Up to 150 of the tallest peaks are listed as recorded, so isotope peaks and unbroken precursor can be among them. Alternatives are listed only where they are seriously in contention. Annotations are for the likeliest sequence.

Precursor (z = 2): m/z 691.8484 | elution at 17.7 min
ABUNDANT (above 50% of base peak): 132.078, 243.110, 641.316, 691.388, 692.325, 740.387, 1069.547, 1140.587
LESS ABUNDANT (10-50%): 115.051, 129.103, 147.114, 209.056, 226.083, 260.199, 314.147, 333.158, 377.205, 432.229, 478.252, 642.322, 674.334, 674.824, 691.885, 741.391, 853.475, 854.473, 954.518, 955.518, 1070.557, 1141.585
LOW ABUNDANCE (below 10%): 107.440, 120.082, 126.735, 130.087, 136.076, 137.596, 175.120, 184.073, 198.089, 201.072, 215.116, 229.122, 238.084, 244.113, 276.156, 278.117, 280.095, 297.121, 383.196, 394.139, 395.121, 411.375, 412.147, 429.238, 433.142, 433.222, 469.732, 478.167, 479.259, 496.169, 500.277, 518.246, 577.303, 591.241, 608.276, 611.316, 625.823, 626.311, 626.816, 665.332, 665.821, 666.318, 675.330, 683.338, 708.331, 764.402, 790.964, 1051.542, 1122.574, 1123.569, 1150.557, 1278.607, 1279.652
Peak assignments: y10 (1140.59) | b2 (243.11) | y5 (641.32) | y6 (740.39) | y9 (1069.55) | b2-NH3 (226.08) | y4 (478.25) | y10 iso1 (1141.59) | y8 (954.52) | y7 (853.48) | y9 iso1 (1070.56) | b3 (314.15) | y3 (377.21) | y8 iso1 (955.52) | y1-H2O (129.10) | y6 iso1 (741.39) | y1 (147.11) | y5 iso1 (642.32) | y7 iso1 (854.47) | precursor-NH3²⁺ (683.34) | y9-H2O (1051.54) | y10-H2O (1122.57) | y11-H2O²⁺ (625.82) | b3-NH3 (297.12) | b4-NH3 (412.15) | y2 (276.16) | a2 (215.12) | y11-NH3²⁺ (626.31) | y10-H2O iso1 (1123.57) | b2 iso1 (244.11) | DTLV internal (429.24) | Y immonium (136.08) | y11-NH3²⁺ iso1 (626.82) | y4 iso1 (479.26) | y1-NH3 (130.09)
Peptide call: NQADTLVYTTEK
Estimated probability: 99%
Not ruled out: none found
Mods: none | Formula: C59H95N15O23 | Calculated mass: 1381.6725 Da | Precursor error: +7.0 ppm | Backbone bonds with an ion: 10 of 11 | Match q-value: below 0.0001 | Neutral mass: 1381.682 Da | Order taken from the database: N1-Q2

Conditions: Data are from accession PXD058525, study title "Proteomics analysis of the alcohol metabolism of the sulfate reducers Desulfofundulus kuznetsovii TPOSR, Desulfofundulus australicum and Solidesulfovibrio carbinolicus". Experimental condition: material: cells; genotype: wild type; treatment: electron donor: ethanol; dose: 20 mM; medium: sulfate basal medium with cobalt and vitamin B12; time: mid-exponential phase. The digesting enzyme was trypsin. The spectra come from Orbitrap Exploris 480, and fragmentation was by HCD.